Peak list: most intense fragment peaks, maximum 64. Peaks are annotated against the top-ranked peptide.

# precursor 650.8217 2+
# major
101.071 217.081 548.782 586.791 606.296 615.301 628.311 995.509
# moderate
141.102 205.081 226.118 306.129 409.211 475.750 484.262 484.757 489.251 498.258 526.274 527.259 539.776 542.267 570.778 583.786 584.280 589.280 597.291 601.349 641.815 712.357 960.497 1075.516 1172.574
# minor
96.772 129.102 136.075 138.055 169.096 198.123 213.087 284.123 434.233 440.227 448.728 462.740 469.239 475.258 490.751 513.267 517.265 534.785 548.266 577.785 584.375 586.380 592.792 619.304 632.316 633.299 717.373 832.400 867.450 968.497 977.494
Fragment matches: 606.296 [b11^2], 586.791 [y11^2], 101.071 [a1], 548.782 [b10^2], 217.081 [internal TD], 995.509 [b9], 589.280 [y6], 498.258 [b9^2], 641.815 [p-H2O^2], 306.129 [y3], 712.357 [b6], 205.081 [y2], 539.776 [b10-H2O^2], 597.291 [b11-H2O^2], 1172.574 [y11], 1075.516 [y10], 489.251 [b9-H2O^2], 960.497 [y9], 226.118 [b2], 577.785 [y11-H2O^2], 832.400 [y8], 717.373 [y7], 198.123 [a2], 213.087 [internal PD], 977.494 [b9-H2O], 448.728 [b8^2], 469.239 [b4]
Likeliest peptide: (+57.02)-APDKDKPSVTDA, favoured

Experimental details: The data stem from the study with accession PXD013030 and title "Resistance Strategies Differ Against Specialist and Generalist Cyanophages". Recorded for this sample: organism: Synechococcus; treatment: cyanophage infection. Digestion protease: trypsin. The mass spectrometer used was Q Exactive, with HCD as the fragmentation method.